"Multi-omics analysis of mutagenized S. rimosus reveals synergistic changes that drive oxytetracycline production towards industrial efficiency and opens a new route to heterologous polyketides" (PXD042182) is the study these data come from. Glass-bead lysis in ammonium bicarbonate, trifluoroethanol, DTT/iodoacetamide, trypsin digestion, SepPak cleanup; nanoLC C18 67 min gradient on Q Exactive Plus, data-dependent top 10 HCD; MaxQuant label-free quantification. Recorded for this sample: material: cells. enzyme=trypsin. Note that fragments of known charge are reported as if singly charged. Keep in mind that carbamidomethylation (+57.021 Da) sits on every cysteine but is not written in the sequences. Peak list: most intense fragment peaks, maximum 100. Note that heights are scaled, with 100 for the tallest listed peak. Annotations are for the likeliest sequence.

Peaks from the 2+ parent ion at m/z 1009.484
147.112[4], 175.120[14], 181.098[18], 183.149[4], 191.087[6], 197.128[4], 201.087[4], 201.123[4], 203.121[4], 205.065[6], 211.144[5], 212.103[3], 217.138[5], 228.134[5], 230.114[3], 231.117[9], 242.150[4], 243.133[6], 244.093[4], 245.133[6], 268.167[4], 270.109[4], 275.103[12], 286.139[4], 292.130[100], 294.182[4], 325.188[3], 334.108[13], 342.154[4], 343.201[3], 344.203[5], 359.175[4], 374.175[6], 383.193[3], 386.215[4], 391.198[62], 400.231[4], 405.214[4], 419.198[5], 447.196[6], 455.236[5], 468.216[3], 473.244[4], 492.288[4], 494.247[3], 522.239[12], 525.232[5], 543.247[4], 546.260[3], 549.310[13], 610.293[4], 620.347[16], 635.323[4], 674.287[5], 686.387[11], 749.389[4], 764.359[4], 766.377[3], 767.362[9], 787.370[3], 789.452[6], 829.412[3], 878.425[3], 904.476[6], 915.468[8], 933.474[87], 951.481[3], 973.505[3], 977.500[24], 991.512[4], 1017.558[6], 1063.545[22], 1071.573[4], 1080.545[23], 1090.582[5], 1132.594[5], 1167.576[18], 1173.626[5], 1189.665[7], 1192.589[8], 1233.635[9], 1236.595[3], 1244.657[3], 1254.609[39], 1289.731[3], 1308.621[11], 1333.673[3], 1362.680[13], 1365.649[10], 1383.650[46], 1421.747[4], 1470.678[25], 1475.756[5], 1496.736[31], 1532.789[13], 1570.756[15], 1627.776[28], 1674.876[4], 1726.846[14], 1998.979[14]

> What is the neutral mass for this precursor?
2016.953 Da, obtained as 2 × (m/z − 1.00728).

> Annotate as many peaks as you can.
147.112 -> y_1; 492.288 -> y_4; 549.310 -> y_5; 620.347 -> y_6; 749.389 -> y_7; 933.474 -> y_9; 1080.545 -> y_10; 1167.576 -> y_11; 1254.609 -> y_12; 1383.650 -> y_13; 1496.736 -> y_14; 1627.776 -> y_15; 1726.846 -> y_16; 292.130 -> b_2; 391.198 -> b_3; 522.239 -> b_4; 635.323 -> b_5; 915.468 -> y_9-H2O; 1236.595 -> y_12-H2O; 1365.649 -> y_13-H2O; 275.103 -> b_2-NH3; 374.175 -> b_3-NH3; 494.247 -> a_4; 201.087 -> internal EA; 203.121 -> internal VM-CO; 212.103 -> internal AGT-H2O; 217.138 -> internal MI-CO; 228.134 -> internal QV; 230.114 -> internal AGT; 231.117 -> internal VM; 243.133 -> internal IE; 245.133 -> internal MI; 344.203 -> internal VMI; 359.175 -> internal QVM; 473.244 -> internal VMIE; 543.247 -> internal PSEAGT

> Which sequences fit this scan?
YQVMIESSFPSEAGTMLK - very strong, 99%

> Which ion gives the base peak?
m/z 292.130 is identified as b_2, representing the first 2 residues (YQ), charge 1+.

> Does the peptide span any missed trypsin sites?
Zero missed sites.